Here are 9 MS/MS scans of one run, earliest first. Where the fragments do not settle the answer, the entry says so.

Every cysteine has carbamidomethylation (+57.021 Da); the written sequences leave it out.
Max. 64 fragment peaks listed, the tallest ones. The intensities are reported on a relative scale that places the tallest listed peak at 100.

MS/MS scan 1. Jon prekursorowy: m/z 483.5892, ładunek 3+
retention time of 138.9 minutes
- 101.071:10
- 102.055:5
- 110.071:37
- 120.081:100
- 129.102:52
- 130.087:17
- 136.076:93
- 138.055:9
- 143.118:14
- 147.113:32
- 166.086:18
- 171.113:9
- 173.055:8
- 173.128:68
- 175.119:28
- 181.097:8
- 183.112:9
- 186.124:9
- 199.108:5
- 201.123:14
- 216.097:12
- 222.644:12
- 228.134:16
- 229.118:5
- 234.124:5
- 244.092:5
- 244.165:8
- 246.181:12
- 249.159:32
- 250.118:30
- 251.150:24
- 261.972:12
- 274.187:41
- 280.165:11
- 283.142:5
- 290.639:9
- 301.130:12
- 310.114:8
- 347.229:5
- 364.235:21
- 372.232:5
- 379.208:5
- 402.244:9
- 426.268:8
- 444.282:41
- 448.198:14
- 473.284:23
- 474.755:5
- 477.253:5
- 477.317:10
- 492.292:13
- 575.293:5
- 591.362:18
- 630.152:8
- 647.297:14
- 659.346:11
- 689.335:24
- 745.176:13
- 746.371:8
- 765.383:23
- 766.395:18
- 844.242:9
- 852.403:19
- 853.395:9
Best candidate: FYHVNSGSLPTVK
Estimated probability: 90%
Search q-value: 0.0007 | Source protein: Caveolin (TRIADDRAFT_56887, B3RWV2)
Explained peaks: Imm-H = 110.071; Imm-F = 120.081; y1-H2O = 129.102; y1-NH3 = 130.087; Imm-Y = 136.076; y1 = 147.113; y4^2+ = 222.644; y2 = 246.181; a2 = 283.142; y3 = 347.229; y4-H2O = 426.268; y4 = 444.282; b3 = 448.198

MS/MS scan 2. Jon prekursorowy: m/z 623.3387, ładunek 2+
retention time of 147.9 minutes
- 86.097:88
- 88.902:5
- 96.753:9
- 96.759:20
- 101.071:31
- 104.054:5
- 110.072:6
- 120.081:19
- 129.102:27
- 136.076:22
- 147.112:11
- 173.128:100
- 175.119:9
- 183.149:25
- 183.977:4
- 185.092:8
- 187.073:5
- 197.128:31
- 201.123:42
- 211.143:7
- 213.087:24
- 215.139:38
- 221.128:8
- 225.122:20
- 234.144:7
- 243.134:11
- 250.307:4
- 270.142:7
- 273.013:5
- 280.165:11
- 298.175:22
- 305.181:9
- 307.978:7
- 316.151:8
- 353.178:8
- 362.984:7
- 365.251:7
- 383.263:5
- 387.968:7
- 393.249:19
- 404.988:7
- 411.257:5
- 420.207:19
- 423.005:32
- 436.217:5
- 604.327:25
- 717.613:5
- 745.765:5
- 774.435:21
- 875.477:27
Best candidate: ELQTGLAIDASK
Estimated probability: 99%
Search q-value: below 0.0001 | Source protein: glutamyl aminopeptidase (TRIADDRAFT_24600, B3RUZ4)
Explained peaks: Imm-L/I = 86.097; Imm-Q = 101.071; y1-H2O = 129.102; y1 = 147.112; a2 = 215.139; b2-H2O = 225.122; y2 = 234.144; b2 = 243.134; y3 = 305.181; b3-H2O = 353.178; y4 = 420.207; y6 = 604.327; y8 = 774.435; y9 = 875.477

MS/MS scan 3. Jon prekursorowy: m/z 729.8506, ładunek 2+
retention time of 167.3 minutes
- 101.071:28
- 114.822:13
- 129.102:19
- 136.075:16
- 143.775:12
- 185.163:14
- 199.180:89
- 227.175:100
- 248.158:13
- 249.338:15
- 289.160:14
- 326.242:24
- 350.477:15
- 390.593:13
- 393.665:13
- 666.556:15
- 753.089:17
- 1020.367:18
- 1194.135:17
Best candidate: LLVISSDCCYTK
Estimated probability: 90%
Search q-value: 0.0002 | Source protein: Exocyst complex component 2 (TRIADDRAFT_55542, B3RV65)
Explained peaks: y1-H2O = 129.102; Imm-Y = 136.075; a2 = 199.180; b2 = 227.175; y2 = 248.158; b3 = 326.242; y8 = 1020.367

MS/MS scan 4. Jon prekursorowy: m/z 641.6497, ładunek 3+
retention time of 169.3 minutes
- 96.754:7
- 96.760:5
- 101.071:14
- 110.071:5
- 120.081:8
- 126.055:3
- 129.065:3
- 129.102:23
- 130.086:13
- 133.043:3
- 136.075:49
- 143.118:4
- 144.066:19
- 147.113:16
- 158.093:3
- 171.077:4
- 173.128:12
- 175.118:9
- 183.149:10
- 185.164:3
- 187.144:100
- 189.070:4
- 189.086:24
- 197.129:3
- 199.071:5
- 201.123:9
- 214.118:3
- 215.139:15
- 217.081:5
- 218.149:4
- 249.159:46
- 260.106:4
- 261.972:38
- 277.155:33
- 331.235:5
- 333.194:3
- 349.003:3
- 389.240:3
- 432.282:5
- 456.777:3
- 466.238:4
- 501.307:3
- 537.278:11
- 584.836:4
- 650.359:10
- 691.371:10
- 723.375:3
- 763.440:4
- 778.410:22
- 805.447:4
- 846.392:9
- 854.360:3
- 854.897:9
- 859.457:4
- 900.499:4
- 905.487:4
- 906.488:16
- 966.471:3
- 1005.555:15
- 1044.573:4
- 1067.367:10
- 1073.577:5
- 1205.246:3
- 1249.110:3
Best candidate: TIGSSGNFDGSHILAYQR
Estimated probability: 90%
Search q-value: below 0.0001 | Source protein: Otoancorin (TRIADDRAFT_63601, B3RMR4)
Explained peaks: Imm-Q = 101.071; Imm-H = 110.071; Imm-F = 120.081; Imm-Y = 136.075; y1-NH3 = 158.093; y1 = 175.118; a2 = 187.144; b2-H2O = 197.129; b2 = 215.139; y3 = 466.238; y4 = 537.278; y5 = 650.359; y6 = 763.440; y16-NH3^2+ = 846.392; y16^2+ = 854.897; y7 = 900.499

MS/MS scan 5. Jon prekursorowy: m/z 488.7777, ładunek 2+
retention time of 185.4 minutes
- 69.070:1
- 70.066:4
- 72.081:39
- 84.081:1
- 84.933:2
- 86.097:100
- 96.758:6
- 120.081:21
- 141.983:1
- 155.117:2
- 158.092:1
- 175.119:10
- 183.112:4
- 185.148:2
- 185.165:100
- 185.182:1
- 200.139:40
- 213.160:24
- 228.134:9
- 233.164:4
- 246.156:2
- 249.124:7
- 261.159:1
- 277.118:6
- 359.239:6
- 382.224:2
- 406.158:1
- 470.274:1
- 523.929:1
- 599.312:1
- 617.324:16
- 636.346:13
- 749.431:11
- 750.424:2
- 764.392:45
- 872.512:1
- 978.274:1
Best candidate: VIFEELAR
Estimated probability: 99%
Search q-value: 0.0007 | Source protein: SCP2 domain-containing protein (TRIADDRAFT_59382, B3S4X5)
Explained peaks: Imm-V = 72.081; Imm-L/I = 86.097; Imm-F = 120.081; y1-NH3 = 158.092; y1 = 175.119; a2 = 185.165; b2 = 213.160; internal IF-CO = 233.164; y2 = 246.156; internal FE-CO = 249.124; internal IF = 261.159; internal FE = 277.118; y3 = 359.239; internal FEE = 406.158; y4-H2O = 470.274; y5-H2O = 599.312; y5 = 617.324; y6 = 764.392

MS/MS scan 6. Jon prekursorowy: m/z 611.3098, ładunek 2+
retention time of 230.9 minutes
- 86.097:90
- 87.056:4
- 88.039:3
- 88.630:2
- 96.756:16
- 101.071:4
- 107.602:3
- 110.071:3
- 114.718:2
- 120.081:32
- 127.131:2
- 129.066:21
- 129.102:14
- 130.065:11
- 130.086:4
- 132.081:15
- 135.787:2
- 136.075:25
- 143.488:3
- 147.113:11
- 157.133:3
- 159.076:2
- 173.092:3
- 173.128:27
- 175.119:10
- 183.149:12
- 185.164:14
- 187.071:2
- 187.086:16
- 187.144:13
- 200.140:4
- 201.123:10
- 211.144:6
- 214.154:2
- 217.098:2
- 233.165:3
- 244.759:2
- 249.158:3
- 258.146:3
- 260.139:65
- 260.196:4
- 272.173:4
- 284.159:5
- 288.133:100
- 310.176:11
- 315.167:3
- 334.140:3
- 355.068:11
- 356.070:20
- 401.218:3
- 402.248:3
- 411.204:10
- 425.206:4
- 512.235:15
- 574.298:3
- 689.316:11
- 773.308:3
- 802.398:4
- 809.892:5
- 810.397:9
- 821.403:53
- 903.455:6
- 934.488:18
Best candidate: TWLPIADDYK
Estimated probability: 98%
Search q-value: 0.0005 | Source protein: Glycosyl hydrolase family 13 catalytic domain-containing protein (TRIADDRAFT_1842, B3RKN8)
Explained peaks: Imm-L/I = 86.097; Imm-D = 88.039; y1-H2O = 129.102; y1-NH3 = 130.086; Imm-Y = 136.075; y1 = 147.113; internal AD-CO = 159.076; internal LP-CO = 183.149; internal AD = 187.071; internal LP = 211.144; a2 = 260.139; b2 = 288.133; y2 = 310.176; b3 = 401.218; y7^2+ = 411.204; y3 = 425.206; internal PIADD = 512.235; y7 = 821.403; y8 = 934.488

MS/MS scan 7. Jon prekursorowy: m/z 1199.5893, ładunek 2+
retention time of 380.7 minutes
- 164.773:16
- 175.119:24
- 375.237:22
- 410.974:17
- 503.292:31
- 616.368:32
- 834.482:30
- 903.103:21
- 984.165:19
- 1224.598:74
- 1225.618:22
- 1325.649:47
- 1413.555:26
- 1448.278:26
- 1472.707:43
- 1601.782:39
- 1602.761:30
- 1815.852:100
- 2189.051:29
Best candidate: ALAGGGGVDVEFTGMSDAFIQTVR
Estimated probability: 90%
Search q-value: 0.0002 | Source protein: Solute carrier family 25 member 43 (TRIADDRAFT_36034, B3RW99)
Explained peaks: y1 = 175.119; y3 = 375.237; y4 = 503.292; y5 = 616.368; y7 = 834.482; y11 = 1224.598; y12 = 1325.649; y13 = 1472.707; y16 = 1815.852

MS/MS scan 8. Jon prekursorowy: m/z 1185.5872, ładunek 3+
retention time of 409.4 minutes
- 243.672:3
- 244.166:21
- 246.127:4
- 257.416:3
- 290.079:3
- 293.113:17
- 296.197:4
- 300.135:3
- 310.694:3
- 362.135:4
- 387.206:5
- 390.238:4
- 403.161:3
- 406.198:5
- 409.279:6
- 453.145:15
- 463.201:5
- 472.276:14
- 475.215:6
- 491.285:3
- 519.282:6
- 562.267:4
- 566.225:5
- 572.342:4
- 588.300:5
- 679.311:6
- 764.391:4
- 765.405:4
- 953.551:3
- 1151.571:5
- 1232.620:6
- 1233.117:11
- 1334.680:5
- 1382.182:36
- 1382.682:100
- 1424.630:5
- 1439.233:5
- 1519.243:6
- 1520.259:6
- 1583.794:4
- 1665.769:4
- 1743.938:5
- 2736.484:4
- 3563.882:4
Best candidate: LLYECIPMAYVMEQAGGLATTGEKDILDVEPK
Estimated probability: 60%
Explained peaks: y2 = 244.166; internal PMA = 300.135; b3 = 390.238; internal ECI = 403.161; internal LYE = 406.198; internal YEC = 453.145; internal PMAY = 463.201; y4 = 472.276; a4 = 491.285; b4 = 519.282; internal PMAYV = 562.267; internal LYEC = 566.225; b5 = 679.311; y23^2+ = 1232.620; y23^2+ M+1 = 1233.117; y26^2+ = 1382.182; y26^2+ M+1 = 1382.682

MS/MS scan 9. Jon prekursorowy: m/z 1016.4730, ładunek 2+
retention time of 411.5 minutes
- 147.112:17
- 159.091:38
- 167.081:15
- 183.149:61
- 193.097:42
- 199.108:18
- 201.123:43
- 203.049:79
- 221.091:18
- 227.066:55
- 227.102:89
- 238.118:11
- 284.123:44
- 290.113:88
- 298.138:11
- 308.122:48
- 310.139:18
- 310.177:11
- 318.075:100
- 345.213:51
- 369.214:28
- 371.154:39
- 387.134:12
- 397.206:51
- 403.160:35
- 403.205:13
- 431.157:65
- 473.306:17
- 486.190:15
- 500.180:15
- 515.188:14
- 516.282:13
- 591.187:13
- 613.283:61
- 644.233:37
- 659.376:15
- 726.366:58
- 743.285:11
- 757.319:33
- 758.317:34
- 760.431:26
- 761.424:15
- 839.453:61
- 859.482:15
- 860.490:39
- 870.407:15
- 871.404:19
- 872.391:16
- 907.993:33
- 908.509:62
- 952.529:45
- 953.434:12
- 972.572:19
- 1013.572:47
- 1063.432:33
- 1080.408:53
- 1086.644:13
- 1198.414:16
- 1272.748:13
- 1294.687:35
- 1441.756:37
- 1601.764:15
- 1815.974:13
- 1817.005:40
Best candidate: (ac)-CDICFDNLLLLTDSYK
Estimated probability: 99%
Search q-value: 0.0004 | Source protein: Nicotinamide phosphoribosyltransferase (TRIADDRAFT_20412, B3RP13)
Explained peaks: y1 = 147.112; b1 = 203.049; y2 = 310.177; b2 = 318.075; y3 = 397.206; a3 = 403.160; b3 = 431.157; b4 = 591.187; y5 = 613.283; y6 = 726.366; y7 = 839.453; y8 = 952.529; b8 = 1080.408; y11 = 1294.687; y12 = 1441.756; y13 = 1601.764
Probable co-eluting peptide: GYSIPECQEILPSADDGAEPLPEGLFWLLVTGEKPTK, charge 4, m/z 1015.01; its peaks: b2 = 221.091; b3 = 308.122; y3 = 345.213; y4 = 473.306; y6 = 659.376; y8 = 859.482; y9 = 972.572

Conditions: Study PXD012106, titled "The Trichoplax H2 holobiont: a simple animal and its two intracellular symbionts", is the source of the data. The analysed material came from Trichoplax sp. H2. Sample conditions: material: whole animals. The digestion used trypsin. The instrument was Q Exactive, and the fragmentation method was HCD.